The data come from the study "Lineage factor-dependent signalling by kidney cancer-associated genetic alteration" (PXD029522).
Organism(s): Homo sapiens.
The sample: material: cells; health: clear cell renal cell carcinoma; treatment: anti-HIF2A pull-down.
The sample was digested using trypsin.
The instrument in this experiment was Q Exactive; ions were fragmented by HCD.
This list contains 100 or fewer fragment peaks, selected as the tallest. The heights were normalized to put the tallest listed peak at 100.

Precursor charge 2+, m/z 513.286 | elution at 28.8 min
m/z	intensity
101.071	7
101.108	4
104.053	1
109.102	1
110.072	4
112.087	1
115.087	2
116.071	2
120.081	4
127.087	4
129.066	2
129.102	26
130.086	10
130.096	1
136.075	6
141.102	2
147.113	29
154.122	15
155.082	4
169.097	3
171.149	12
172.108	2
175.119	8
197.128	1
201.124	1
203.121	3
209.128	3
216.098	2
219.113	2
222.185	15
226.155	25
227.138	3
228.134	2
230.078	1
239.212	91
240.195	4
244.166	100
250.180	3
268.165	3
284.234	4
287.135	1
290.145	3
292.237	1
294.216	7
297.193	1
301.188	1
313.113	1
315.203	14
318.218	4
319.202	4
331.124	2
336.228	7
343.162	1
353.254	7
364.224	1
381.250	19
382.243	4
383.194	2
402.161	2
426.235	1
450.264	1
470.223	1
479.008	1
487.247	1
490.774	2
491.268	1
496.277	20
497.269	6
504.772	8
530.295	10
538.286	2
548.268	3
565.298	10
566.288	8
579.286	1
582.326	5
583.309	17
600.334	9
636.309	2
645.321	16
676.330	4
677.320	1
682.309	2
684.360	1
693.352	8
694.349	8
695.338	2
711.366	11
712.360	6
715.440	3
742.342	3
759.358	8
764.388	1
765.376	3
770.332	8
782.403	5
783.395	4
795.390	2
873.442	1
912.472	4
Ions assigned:
y1 147.11
y2 244.17
y5 600.33
b2 226.16
b3 297.19
b4 426.24
b7 782.40
y1-H2O 129.10
y1-NH3 130.09
y2-NH3 227.14
y5-H2O 582.33
y5-NH3 583.31
y6-H2O 711.37
y7-NH3 783.40
b2-NH3 209.13
b7-H2O 764.39
b7-NH3 765.38
b7-NH3++ 383.19
a1 101.11
precursor-NH3++ 504.77
immonium Q 101.07
Ranked matches: {"KPAEVEQPK": "probable, 95%"}
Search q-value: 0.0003 | Residues the ladder does not order: K1-P2, V5-Q7